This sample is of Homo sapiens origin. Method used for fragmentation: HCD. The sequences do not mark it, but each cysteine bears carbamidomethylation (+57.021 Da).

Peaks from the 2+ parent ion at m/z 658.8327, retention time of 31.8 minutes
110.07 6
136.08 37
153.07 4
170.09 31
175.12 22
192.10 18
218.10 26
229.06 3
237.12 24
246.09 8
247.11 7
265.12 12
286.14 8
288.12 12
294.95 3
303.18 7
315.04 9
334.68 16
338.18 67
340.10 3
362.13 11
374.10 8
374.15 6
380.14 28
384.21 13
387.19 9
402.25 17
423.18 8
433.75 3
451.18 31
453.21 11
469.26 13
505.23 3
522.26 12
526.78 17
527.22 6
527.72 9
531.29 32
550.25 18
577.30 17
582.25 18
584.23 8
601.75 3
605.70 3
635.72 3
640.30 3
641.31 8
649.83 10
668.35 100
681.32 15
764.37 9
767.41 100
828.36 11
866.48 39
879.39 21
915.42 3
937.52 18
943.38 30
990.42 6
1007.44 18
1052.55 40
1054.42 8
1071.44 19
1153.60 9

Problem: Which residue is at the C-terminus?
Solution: Arginine, symbol R.

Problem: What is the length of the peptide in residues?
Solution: The peptide is 11 residues long.

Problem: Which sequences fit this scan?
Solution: YTDAVVHEVQR
Conf.: 0.99
Also possible: nothing close

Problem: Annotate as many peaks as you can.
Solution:
  110.07 Imm-H
  136.08 Imm-Y
  175.12 y1
  237.12 a2
  247.11 b2-H2O
  265.12 b2
  286.14 int DAV
  288.12 int TDA
  303.18 y2
  334.68 y5 2+
  362.13 b3-H2O
  380.14 b3
  384.21 y6 2+
  387.19 int TDAV
  402.25 y3
  423.18 a4
  433.75 y7 2+
  451.18 b4
  469.26 y8 2+
  522.26 a5
  526.78 y9 2+
  531.29 y4
  550.25 b5
  577.30 y10 2+
  649.83 p-H2O 2+
  668.35 y5
  767.41 y6
  866.48 y7
  915.42 b8
  937.52 y8
  1052.55 y9
  1153.60 y10

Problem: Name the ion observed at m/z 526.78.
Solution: What appears at m/z 526.78 is y9 2+, namely the last 9 residues (DAVVHEVQR), charge 2+.

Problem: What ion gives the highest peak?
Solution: What appears at m/z 668.35 is y5, namely the last 5 residues (HEVQR), charge 1+.

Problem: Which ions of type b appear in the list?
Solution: b2, b3, b4, b5 and b8.